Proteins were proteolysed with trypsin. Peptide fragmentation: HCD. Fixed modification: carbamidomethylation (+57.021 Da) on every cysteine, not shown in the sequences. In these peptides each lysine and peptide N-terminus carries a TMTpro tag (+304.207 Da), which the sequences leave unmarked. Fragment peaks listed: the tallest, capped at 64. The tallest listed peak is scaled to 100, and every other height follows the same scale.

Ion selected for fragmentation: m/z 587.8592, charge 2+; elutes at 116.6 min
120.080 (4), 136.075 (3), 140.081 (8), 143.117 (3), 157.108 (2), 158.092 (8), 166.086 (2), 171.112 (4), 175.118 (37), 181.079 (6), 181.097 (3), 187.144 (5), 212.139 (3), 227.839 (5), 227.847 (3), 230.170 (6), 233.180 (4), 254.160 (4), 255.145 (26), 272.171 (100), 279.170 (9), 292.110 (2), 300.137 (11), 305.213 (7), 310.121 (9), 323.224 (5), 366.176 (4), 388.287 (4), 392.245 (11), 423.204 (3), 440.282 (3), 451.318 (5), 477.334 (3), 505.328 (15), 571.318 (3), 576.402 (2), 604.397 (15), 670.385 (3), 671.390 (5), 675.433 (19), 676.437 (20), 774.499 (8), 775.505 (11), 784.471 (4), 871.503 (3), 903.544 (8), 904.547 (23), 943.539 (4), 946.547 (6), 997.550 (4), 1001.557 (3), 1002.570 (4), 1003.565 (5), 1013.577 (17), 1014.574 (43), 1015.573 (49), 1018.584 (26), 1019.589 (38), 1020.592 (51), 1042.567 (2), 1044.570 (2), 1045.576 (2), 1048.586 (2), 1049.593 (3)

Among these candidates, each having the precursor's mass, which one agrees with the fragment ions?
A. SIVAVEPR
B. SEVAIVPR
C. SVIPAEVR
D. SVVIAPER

A, SIVAVEPR. Matched b and y ions: 10 for A, 4 for B, 4 for C and 3 for D.

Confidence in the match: high, 99%
What each peak is:
157.108 → y1-H2O
158.092 → y1-NH3
175.118 → y1
254.160 → y2-H2O
255.145 → y2-NH3
272.171 → y2
305.213 → cleaved tag
392.245 → b1
477.334 → a2
505.328 → b2
571.318 → y5
576.402 → a3
604.397 → b3
670.385 → y6
675.433 → b4
774.499 → b5
903.544 → b6